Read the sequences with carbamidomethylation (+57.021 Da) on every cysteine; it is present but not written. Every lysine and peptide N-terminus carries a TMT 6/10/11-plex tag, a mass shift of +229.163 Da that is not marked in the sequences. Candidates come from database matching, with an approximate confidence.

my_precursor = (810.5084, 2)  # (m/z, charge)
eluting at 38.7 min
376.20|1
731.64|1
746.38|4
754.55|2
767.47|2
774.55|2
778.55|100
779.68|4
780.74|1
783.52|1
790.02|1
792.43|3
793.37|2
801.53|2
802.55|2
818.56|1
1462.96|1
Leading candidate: SQKPVM[+15.9949]VK
Match probability: 0.90
PTMs: oxidation on M6
Calculated monoisotopic mass: 1619.0049 Da
Matched intensity: 3%
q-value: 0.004
Protein match: Large ribosomal subunit protein eL28 (RPL28, P46779)
Taxon: Homo sapiens
Observed mass: 1619.002 Da
Order taken from the database: S1-K3, P4-K8
Assignments:
- 802.55: b3+
- 774.55: a3+

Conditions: Sample origin: Homo sapiens. Sample details: fraction: 18. The sample was digested using trypsin. The mass spectrometer used was Orbitrap Fusion Lumos, with CID as the fragmentation method. Fragment masses are of low resolution, good to about 0.5 m/z.